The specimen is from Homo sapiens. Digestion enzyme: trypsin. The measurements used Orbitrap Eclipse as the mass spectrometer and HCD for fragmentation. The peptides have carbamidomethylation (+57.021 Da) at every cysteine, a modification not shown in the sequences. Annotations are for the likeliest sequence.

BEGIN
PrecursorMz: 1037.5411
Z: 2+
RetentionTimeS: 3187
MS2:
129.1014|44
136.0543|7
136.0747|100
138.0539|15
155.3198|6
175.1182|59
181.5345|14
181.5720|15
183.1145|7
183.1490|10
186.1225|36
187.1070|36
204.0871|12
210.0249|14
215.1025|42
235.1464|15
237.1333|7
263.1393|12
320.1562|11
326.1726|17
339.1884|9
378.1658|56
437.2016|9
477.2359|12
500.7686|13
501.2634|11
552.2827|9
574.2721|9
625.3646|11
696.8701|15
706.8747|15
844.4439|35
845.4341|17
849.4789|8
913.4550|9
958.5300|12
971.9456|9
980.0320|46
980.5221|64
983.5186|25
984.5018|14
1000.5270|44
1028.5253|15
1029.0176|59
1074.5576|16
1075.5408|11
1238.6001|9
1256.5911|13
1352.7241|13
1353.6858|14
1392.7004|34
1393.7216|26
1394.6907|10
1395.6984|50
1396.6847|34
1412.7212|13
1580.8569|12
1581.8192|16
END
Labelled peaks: 175.1182 is y1 +R, 844.4439 is y7, 1000.5270 is y8 +R, 1412.7212 is y12, 706.8747 is y12(2+), 980.0320 is y17(2+), 215.1025 is b2 +DV, 378.1658 is b3 +Y, 477.2359 is b4 +V, 1074.5576 is b10, 983.5186 is y8-NH3, 1395.6984 is y12-NH3, 187.1070 is a2, 1028.5253 is precursor-H2O(2+), 1029.0176 is precursor-NH3(2+), 186.1225 is GK internal, 235.1464 is VY-CO internal, 263.1393 is VY internal, 136.0747 is immonium Y
Hits:
1. DVYVGKPSLDRPIQAMER [90%]
Mods: none
Elemental formula: C90H148N26O28S
Calculated mass: 2073.0677 Da
Explained intensity: 54%
Cleavages seen: 8 of 17
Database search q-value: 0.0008
Neutral mass: 2073.068 Da
Order not shown by the fragments: G5-K6, P7-D10, P12-E17